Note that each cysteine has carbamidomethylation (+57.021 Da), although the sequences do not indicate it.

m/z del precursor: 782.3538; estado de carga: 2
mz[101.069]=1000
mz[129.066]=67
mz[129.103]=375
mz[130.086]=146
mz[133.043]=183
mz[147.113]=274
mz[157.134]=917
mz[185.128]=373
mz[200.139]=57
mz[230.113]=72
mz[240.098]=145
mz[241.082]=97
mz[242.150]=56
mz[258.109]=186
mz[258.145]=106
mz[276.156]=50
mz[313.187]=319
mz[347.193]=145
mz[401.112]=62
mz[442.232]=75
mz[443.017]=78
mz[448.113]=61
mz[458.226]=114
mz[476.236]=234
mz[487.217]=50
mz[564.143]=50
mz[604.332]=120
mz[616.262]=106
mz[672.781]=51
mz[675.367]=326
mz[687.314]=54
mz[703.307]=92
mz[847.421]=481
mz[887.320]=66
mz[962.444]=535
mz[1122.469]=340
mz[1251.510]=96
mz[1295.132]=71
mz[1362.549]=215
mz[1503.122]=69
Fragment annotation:
157.134 → a2
962.444 → y9
847.421 → y8
129.103 → y1-H2O
185.128 → b2
1122.469 → y10
675.367 → y6
313.187 → b3
147.113 → y1
476.236 → y4
1362.549 → y12-NH3
258.109 → int. QE
133.043 → immonium C(cam)
130.086 → y1-NH3
347.193 → y3
240.098 → int. QE-H2O
604.332 → y5
458.226 → y4-H2O
258.145 → y2-H2O
1251.510 → y11
442.232 → b4
230.113 → int. QE-CO
448.113 → int. CN[Deamidated]GD
200.139 → int. AK
242.150 → int. LQ
276.156 → y2
Sequences that fit:
1. ALQECN[Deamidated]GDAKEAEK | 99%
Formula: C62H102N18O27S; Precursor mass error: +3.1 ppm; Intensity explained: 76%; Cleavages seen: 11 of 13; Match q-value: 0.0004; Source protein: Elongation factor Ts (tsf, A0AA87TEG1); Residues: 25-38

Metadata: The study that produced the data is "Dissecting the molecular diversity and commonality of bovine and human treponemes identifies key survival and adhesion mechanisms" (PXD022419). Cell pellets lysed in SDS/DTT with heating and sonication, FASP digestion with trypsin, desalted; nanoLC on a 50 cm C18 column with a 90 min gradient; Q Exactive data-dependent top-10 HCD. Conditions of this sample: organism: Treponema sp. T19; material: cell pellet. For digestion, trypsin was used. MS used: Q Exactive.